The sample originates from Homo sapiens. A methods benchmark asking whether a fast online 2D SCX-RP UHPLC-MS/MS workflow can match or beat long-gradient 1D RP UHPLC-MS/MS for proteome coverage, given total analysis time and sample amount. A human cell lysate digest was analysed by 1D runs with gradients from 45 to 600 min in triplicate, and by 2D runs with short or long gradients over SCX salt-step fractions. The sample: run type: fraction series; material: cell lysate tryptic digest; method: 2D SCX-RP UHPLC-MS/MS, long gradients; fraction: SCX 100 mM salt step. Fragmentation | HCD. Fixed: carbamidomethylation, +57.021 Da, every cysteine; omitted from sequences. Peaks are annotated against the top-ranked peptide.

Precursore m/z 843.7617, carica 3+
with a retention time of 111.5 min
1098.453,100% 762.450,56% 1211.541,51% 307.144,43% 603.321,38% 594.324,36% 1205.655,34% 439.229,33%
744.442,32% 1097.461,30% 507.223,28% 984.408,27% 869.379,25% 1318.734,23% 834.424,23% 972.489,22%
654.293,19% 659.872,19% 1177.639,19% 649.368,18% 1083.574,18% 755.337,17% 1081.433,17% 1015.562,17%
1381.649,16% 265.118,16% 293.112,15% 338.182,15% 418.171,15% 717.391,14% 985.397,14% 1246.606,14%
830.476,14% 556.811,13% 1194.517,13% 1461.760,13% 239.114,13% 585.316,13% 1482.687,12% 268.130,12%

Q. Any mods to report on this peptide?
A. Yes. To report: deamidation on Q21.

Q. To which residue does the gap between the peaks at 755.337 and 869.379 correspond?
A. The residue mass of asparagine (N) is 114.043, which matches the gap of 114.042.

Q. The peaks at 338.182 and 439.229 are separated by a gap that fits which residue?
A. The gap amounts to 101.047; the matching residue is threonine (T) at residue mass 101.048.

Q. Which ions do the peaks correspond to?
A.
y2 +CK: 307.14
y4 +AQ(deam): 507.22
y5 +F: 654.29
y6 +T: 755.34
y7 +N: 869.38
y8 +D: 984.41
y9 +N: 1098.45
y10 +L: 1211.54
y12 +GL: 1381.65
y13 +T: 1482.69
b3 +TVH: 338.18
b4 +T: 439.23
b6 +PL: 649.37
b7 +L: 762.45
b12: 1205.66
b12^2+: 603.32
b13 +L: 1318.73
b13^2+: 659.87
y9-NH3: 1081.43
y10-NH3: 1194.52
b7-H2O: 744.44
b12-H2O^2+: 594.32
HT internal: 239.11

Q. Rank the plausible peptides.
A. TVHTPLLPSTTGLLNDNTFAQ(deam)CK [very strong]

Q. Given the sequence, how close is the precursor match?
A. The calculated m/z is 843.7600, so the error is +2.0 ppm.

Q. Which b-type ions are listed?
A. b3, b4, b6, b7, b12 and b13.

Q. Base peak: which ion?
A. m/z 1098.453 is due to y9, that is, the last 9 residues (NDNTFAQCK), charge 1+.